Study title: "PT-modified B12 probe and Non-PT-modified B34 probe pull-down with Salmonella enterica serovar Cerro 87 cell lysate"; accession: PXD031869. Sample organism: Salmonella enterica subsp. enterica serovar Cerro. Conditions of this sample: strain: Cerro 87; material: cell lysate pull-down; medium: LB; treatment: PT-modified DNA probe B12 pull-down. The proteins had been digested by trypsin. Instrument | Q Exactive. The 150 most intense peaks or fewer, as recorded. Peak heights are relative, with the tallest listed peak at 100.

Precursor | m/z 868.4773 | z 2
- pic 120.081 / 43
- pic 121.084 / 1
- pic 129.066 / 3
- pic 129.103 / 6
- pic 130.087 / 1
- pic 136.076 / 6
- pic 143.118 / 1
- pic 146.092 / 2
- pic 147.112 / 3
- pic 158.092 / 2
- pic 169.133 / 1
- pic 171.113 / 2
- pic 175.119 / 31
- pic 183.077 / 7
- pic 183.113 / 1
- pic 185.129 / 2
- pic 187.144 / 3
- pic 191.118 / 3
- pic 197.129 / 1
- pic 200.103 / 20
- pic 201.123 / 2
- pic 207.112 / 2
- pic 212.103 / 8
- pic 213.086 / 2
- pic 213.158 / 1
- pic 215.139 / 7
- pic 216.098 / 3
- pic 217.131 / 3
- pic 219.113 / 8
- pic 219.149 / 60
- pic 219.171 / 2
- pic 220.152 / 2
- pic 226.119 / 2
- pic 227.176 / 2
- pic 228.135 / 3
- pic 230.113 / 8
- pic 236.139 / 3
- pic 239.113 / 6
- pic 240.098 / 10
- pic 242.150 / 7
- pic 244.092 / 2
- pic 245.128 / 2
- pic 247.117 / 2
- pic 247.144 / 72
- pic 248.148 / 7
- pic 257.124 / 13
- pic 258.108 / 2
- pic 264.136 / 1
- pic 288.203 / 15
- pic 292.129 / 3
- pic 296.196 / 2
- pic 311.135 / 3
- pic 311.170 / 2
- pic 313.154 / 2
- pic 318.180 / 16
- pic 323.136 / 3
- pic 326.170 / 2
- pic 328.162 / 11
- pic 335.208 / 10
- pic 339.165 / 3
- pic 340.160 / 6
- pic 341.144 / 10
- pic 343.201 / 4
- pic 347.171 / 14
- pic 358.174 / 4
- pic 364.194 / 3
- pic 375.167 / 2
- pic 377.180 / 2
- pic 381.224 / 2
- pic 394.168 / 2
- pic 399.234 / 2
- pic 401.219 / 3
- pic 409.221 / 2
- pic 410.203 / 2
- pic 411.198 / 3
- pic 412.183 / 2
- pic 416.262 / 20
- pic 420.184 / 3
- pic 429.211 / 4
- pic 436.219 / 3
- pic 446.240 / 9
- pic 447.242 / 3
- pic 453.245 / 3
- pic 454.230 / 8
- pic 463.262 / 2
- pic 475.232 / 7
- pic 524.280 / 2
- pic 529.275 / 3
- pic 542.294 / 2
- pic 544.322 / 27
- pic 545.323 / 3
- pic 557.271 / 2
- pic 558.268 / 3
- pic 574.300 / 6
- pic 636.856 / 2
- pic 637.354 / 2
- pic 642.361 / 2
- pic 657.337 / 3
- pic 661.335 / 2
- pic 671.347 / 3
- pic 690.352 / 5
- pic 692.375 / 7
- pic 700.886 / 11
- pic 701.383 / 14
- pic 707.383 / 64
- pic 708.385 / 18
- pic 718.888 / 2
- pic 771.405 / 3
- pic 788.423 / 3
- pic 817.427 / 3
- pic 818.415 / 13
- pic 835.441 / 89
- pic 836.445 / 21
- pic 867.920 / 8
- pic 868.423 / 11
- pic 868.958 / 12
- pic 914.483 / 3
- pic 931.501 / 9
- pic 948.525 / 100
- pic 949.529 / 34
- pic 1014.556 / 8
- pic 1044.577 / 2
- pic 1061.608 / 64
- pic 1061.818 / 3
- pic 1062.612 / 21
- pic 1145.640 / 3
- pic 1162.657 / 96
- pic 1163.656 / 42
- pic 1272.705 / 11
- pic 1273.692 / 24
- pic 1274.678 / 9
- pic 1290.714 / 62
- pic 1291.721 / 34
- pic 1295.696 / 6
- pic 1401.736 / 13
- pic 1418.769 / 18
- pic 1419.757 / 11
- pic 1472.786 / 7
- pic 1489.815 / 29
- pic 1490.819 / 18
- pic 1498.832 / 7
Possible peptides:
* VFAQQTLLQYQQLR | firm, 99%
Formula: C79H126N22O22
Measured neutral mass: 1734.940 Da
Order not shown by the fragments: V1-F2
Fragment assignments: 948.525 (y7), 1162.657 (y9), 835.441 (y6), 247.144 (b2), 1061.608 (y8), 707.383 (y5), 1290.714 (y10), 219.149 (a2), 120.081 (imm. F), 1163.656 (y9 13C), 949.529 (y7 13C), 1291.721 (y10 13C), 175.119 (y1), 1489.815 (y12), 544.322 (y4), 1273.692 (y10-NH3), 836.445 (y6 13C), 1062.612 (y8 13C), 200.103 (internal AQ), 416.262 (y3), 708.385 (y5 13C), 1418.769 (y11), 1490.819 (y12 13C), 318.180 (b3), 288.203 (y2), 347.171 (internal FAQ), 701.383 (y11-NH3^2+), 257.124 (internal QQ), 818.415 (y6-NH3), 1401.736 (y11-NH3), 700.886 (y11-H2O^2+), 328.162 (internal AQQ), 1272.705 (y10-H2O), 931.501 (y7-NH3), 446.240 (b4), 219.113 (internal FA), 230.113 (internal QT), 212.103 (internal QT-H2O), 475.232 (internal FAQQ), 248.148 (b2 13C), 215.139 (internal TL), 242.150 (internal LQ), 1472.786 (y12-NH3), 136.076 (imm. Y), 340.160 (internal QQT-H2O), 574.300 (b5), 690.352 (y5-NH3), 358.174 (internal QQT), 429.211 (b4-NH3), 1145.640 (y9-NH3), 657.337 (b6-H2O), 292.129 (internal QY), 187.144 (internal TL-CO), 788.423 (b7), 447.242 (b4 13C), 191.118 (internal FA-CO), 545.323 (y4 13C), 771.405 (b7-NH3), 1044.577 (y8-NH3), 227.176 (internal LL), 557.271 (b5-NH3), 636.856 (y10-H2O^2+), 158.092 (y1-NH3), 637.354 (y10-H2O^2+ 13C), 399.234 (y3-NH3), 220.152 (a2 13C), 264.136 (internal QY-CO), 197.129 (internal TL-H2O), 121.084 (imm. F 13C)